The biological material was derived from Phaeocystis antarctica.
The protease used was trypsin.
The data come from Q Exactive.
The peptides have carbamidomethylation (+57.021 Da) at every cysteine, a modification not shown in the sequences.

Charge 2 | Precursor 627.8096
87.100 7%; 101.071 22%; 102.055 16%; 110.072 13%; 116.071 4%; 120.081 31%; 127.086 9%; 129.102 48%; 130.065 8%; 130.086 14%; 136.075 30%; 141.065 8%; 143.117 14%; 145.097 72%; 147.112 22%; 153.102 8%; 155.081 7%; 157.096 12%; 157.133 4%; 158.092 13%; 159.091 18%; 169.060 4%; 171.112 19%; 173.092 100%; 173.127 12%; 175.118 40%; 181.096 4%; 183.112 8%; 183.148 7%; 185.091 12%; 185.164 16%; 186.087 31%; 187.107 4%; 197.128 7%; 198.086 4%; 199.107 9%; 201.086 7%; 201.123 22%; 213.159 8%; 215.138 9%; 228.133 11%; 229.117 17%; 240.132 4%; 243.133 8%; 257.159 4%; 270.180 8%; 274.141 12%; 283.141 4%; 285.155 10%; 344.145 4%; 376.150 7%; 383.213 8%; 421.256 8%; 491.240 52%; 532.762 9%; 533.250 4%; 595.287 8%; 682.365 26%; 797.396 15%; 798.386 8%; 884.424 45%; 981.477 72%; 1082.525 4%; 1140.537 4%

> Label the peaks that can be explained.
- y1 +R, 175.118
- y3 +FV, 421.256
- y5 +NF, 682.365
- y6 +D, 797.396
- y7 +S, 884.424
- y8 +P, 981.477
- y8^2, 491.240
- y9 +T, 1082.525
- b2 +TA, 173.092
- b3 +T, 274.141
- y1-NH3, 158.092
- y2-NH3, 257.159
- y9-H2O^2, 532.762
- y9-NH3^2, 533.250
- b2-H2O, 155.081
- a2, 145.097
- int(PS-CO), 157.096
- int(TP-CO), 171.112
- int(TP-H2O), 181.096
- int(PS), 185.091
- int(TP), 199.107
- immonium F, 120.081

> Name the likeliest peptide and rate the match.
TATPSDNFFVR
Est. probability: 0.99

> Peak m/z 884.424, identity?
At m/z 884.424: y7, corresponding to the last 7 residues (SDNFFVR), charge 1+.

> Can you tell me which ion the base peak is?
The m/z 173.092 peak is b2, meaning the first 2 residues (TA), charge 1+.

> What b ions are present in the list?
b2 and b3.

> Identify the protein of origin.
Coiled-coil domain-containing protein 86 (PANT1444_LOCUS16646, A0A7S0F3W9), residues 127 to 137.